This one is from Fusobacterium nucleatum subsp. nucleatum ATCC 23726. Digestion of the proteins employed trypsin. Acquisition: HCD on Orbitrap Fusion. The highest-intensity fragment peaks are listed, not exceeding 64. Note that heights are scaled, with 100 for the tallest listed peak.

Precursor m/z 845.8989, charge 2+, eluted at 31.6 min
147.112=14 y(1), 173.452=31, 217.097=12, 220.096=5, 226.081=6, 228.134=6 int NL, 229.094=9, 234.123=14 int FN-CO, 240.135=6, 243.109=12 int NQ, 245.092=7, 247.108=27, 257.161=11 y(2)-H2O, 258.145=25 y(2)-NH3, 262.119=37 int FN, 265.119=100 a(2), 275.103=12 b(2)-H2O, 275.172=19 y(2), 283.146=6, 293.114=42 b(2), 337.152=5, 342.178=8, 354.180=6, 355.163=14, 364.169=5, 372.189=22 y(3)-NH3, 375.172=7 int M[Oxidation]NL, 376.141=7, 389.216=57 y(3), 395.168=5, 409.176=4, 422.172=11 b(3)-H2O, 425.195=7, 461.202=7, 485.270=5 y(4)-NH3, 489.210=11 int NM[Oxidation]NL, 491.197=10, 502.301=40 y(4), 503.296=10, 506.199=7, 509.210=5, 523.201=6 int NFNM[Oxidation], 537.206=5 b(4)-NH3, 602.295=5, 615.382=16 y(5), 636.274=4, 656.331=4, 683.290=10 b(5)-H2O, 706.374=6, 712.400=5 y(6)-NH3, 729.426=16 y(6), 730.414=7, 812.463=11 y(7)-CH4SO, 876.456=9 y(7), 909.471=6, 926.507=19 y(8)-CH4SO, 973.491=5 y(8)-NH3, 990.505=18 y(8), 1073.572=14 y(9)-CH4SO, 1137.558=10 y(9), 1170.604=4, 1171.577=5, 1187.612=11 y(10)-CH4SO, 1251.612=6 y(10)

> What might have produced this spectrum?
  EYFNFNM[Oxidation]NLLNQK (near certain)

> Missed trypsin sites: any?
Count: 0.

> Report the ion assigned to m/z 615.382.
m/z 615.382 = y(5); the last 5 residues (LLNQK), charge 1+.

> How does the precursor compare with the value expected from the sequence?
That is an error of +0.7 ppm, since the calculated m/z is 845.8983.

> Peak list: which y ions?
y1, y2, y3, y4, y5, y6, y7, y8, y9 and y10.